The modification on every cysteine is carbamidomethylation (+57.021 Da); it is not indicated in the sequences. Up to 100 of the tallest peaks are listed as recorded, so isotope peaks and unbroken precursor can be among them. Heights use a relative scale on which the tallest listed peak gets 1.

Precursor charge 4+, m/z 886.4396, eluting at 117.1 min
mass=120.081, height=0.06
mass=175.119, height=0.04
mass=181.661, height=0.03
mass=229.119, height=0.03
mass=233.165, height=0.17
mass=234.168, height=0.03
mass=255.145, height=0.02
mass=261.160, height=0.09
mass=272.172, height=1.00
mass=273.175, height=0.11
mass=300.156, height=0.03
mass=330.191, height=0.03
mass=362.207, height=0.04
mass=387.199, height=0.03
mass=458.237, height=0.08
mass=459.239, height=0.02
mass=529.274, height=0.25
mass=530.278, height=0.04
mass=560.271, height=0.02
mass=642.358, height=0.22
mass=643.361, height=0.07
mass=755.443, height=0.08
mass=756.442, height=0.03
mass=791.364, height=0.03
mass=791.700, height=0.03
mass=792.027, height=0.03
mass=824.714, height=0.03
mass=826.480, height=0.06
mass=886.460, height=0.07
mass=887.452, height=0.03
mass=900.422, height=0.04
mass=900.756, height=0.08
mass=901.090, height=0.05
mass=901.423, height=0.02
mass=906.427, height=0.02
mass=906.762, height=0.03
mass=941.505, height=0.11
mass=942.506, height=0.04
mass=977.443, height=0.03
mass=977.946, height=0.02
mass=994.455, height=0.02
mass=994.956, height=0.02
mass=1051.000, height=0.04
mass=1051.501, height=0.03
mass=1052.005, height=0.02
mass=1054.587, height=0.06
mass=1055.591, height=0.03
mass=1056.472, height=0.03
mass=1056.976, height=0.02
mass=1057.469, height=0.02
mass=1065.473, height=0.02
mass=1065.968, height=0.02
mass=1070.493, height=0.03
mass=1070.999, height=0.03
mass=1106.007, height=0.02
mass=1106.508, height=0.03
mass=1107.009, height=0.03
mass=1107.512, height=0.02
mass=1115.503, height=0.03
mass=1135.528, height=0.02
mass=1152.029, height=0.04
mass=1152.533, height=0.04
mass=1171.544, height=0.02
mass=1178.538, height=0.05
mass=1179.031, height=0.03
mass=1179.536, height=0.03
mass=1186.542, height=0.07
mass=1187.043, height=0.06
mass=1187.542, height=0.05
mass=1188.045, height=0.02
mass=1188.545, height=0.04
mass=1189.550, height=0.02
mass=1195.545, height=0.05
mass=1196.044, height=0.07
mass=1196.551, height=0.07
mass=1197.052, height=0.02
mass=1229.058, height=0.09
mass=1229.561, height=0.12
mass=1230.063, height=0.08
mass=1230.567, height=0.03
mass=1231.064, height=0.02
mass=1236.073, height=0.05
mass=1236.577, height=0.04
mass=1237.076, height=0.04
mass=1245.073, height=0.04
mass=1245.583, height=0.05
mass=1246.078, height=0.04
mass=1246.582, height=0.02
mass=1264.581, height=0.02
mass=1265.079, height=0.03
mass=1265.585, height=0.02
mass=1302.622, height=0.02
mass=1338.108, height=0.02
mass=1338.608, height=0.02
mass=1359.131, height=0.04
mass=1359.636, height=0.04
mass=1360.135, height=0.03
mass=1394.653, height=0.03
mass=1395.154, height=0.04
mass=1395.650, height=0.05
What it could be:
1) LFTSESVTEGHPDKICDAISDSVLDALLAADPR | 0.99
Modifications: only the fixed ones; Molecular formula: C152H244N40O55S; Theoretical neutral mass: 3541.7246 Da; Precursor error: +1.3 ppm; From protein: S-adenosylmethionine synthase (metK, P9WGV1); Organism: Mycobacterium tuberculosis; Observed mass: 3541.729 Da; Residues the ladder does not order: L1-F2, S4-I19, S20-D21
Annotation:
ion	m/z
imm F	120.081
y1	175.119
internal LD	229.119
a2	233.165
a2 iso1	234.168
y2-NH3	255.145
b2	261.160
y2	272.172
y2 iso1	273.175
internal DAI	300.156
b3	362.207
y3	387.199
y4	458.237
y4 iso1	459.239
y5	529.274
y5 iso1	530.278
b5-H2O	560.271
y6	642.358
y6 iso1	643.361
y7	755.443
y7 iso1	756.442
y8	826.480
b25(3+)	906.427
b25(3+) iso1	906.762
y9	941.505
y9 iso1	942.506
b19(2+)	1051.000
b19(2+) iso1	1051.501
b19(2+) iso2	1052.005
y10	1054.587
y10 iso1	1055.591
b21(2+)	1152.029
b21(2+) iso1	1152.533
b22-H2O(2+)	1186.542
b22-H2O(2+) iso1	1187.043
b22-H2O(2+) iso2	1187.542
b22-H2O(2+) iso3	1188.045
b22(2+)	1195.545
b22(2+) iso1	1196.044
b22(2+) iso2	1196.551
b22(2+) iso3	1197.052
b23-H2O(2+)	1236.073
b23-H2O(2+) iso1	1236.577
b23-H2O(2+) iso2	1237.076
b23(2+)	1245.073
b23(2+) iso1	1245.583
b23(2+) iso2	1246.078
b23(2+) iso3	1246.582
b25(2+)	1359.131
b25(2+) iso1	1359.636
b25(2+) iso2	1360.135
b26(2+)	1394.653
b26(2+) iso1	1395.154
b26(2+) iso2	1395.650

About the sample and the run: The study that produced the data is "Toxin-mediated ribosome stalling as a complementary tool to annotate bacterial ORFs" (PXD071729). The biological source of the sample is Mycobacterium tuberculosis H37Rv. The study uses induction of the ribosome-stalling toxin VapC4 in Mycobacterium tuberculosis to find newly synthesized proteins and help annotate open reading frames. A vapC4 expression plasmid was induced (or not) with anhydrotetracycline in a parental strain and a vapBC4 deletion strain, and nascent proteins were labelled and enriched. The peptides come from proteins digested with trypsin. Instrument used: Orbitrap Eclipse.